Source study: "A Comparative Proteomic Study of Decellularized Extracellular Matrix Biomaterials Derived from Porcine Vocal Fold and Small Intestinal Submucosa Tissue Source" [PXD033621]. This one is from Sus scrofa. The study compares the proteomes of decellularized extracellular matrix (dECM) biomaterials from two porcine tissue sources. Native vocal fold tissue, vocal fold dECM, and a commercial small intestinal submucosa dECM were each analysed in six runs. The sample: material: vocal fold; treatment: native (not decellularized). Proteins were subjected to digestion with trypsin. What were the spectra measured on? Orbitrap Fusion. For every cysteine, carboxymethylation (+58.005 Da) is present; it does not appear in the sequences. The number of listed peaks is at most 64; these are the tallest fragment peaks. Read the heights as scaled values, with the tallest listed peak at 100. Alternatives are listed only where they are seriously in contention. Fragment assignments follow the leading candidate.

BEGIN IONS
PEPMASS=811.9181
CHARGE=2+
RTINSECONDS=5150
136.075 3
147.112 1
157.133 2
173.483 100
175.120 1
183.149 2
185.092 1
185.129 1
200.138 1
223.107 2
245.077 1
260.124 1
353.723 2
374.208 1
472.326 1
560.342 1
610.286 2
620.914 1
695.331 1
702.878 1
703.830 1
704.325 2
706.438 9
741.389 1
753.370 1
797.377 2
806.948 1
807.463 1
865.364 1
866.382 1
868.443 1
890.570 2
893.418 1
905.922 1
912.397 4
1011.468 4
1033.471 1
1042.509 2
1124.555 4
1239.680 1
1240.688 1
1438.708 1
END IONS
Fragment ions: 147.11: y1, 797.38: y7, 912.40: y8, 1011.47: y9, 1124.56: y10, 1438.71: y14, 185.13: b2, 157.13: a2
Sequences that fit:
1. ALGSGLLVDCSTLTSK, highly likely
Modified residues: only the fixed ones; Formula: C68H119N17O26S; Calculated monoisotopic mass: 1621.8233 Da; Error: -1.0 ppm; Explained intensity: 11%; Backbone bonds with an ion: 6 of 15; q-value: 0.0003